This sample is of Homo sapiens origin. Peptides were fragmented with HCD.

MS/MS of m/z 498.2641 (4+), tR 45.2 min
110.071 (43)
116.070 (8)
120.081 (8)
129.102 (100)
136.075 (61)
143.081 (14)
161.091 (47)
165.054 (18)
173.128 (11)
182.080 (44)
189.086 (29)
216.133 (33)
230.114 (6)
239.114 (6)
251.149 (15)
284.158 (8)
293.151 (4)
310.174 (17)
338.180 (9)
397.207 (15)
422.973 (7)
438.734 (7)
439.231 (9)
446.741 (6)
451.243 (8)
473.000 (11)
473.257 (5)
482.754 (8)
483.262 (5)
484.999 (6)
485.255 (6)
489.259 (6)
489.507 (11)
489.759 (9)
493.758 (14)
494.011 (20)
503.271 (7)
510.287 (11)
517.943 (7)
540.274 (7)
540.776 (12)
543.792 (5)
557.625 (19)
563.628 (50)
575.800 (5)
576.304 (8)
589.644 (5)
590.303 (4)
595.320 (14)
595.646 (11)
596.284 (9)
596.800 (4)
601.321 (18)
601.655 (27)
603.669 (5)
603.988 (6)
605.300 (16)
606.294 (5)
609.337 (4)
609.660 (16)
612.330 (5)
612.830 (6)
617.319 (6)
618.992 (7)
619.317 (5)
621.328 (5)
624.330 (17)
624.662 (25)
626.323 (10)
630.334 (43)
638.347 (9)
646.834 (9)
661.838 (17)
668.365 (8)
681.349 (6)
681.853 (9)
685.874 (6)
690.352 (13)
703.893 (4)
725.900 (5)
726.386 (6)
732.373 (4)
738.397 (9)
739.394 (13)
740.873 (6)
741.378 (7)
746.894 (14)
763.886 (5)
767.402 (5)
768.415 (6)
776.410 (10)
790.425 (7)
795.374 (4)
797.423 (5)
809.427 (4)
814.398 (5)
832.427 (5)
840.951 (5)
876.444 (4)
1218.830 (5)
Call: TSLHTKLEGFHTQISKY
Reliability: near certain, 99%
Molecular formula: C90H140N24O27
Calculated monoisotopic mass: 1989.0320 Da
Matched intensity: 60%
Bonds covered: 15 of 16
Source protein: Proteasome activator complex subunit 1 (PSME1, Q06323)
Organism: Homo sapiens
Precursor neutral mass: 1989.027 Da
Order not shown by the fragments: G9-F10
Ions assigned: 182.08 (y1) | 310.17 (y2) | 397.21 (y3) | 510.29 (y4) | 638.35 (y5) | 739.39 (y6) | 876.44 (y7) | 438.73 (y7++) | 540.78 (y9++) | 605.30 (y10++) | 661.84 (y11++) | 776.41 (y13++) | 517.94 (y13+++) | 563.63 (y14+++) | 422.97 (y14++++) | 601.32 (y15+++) | 451.24 (y15++++) | 630.33 (y16+++) | 473.00 (y16++++) | 189.09 (b2) | 439.23 (b4) | 540.27 (b5) | 668.37 (b6) | 626.32 (b11++) | 740.87 (b13++) | 797.42 (b14++) | 840.95 (b15++) | 603.67 (b16+++) | 293.15 (y2-NH3) | 621.33 (y5-NH3) | 596.28 (y10-H2O++) | 767.40 (y13-H2O++) | 284.16 (b3-H2O) | 446.74 (b8-H2O++) | 617.32 (b11-H2O++) | 732.37 (b13-NH3++) | 832.43 (b15-NH3++) | 161.09 (a2) | 493.76 (prec-H2O++++) | 494.01 (prec-NH3++++) | 216.13 (internal SK) | 230.11 (internal TQ) | 239.11 (internal HT) | 251.15 (internal LH) | 338.18 (internal SLH) | 110.07 (H immonium) | 120.08 (F immonium) | 136.08 (Y immonium) | 601.66 (y15+++ iso1) | 741.38 (b13++ iso1)